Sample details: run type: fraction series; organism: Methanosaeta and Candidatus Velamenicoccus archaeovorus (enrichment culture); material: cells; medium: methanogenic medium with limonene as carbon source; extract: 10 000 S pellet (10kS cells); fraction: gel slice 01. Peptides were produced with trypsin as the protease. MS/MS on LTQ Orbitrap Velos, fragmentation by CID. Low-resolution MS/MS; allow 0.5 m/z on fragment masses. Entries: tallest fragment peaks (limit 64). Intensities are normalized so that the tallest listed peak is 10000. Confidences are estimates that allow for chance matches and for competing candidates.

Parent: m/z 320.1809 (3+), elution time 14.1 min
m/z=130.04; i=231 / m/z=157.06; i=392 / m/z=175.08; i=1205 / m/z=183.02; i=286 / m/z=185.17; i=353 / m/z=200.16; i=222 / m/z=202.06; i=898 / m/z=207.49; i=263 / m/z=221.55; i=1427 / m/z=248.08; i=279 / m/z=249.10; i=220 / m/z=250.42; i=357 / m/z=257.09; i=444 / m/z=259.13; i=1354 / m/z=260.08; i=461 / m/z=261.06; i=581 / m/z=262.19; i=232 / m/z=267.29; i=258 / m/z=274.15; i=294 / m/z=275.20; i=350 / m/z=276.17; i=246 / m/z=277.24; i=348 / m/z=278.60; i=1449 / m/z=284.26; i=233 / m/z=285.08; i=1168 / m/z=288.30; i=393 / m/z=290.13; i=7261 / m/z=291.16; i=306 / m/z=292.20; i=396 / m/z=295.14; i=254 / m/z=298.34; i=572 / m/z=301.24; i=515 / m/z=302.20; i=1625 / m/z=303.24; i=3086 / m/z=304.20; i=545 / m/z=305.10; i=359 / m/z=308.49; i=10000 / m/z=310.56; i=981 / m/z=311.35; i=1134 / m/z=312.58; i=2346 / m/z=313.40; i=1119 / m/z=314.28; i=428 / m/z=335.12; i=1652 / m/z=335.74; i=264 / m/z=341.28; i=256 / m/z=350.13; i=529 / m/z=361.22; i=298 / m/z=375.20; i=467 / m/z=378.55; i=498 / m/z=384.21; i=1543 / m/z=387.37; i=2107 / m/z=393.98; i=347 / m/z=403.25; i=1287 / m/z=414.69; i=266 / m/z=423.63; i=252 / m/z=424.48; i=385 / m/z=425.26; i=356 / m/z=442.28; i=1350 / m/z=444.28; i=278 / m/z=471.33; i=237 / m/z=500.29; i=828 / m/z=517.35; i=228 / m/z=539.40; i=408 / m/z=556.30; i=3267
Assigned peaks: 175.08 (y1 +R), 290.13 (y2 +D), 403.25 (y3 +I), 517.35 (y4 +N), 259.13 (y4++), 200.16 (b2 +KA), 442.28 (b4 +LE), 221.55 (b4++), 556.30 (b5 +N), 278.60 (b5++), 335.12 (b6++ +I), 500.29 (y4-NH3), 384.21 (b7-NH3++ or b7-H2O++)
Proposed peptides: {"KALENIDR": 0.99}
PTMs: none
Molecular formula: C40H71N13O14
Precursor error: -3.6 ppm
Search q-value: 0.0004
Precursor neutral mass: 957.521 Da
Order not shown by the fragments: K1-A2, L3-E4